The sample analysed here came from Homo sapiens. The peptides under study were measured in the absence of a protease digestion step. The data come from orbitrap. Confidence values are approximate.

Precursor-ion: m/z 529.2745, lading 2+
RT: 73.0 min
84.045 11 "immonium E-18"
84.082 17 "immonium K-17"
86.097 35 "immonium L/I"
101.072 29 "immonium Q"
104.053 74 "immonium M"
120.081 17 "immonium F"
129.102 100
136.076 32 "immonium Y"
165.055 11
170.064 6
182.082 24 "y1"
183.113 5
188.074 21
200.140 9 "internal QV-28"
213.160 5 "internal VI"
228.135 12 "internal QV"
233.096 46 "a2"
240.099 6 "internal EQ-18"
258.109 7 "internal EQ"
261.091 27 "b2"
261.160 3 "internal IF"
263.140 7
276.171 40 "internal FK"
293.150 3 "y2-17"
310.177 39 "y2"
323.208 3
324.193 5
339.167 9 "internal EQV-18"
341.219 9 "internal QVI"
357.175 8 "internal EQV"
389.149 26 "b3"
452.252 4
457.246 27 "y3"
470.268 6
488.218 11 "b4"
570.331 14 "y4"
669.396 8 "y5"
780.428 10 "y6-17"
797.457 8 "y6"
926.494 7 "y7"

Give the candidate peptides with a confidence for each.
#1 MEQVIFKY [very high]

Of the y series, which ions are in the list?
y1, y2, y3, y4, y5, y6 and y7.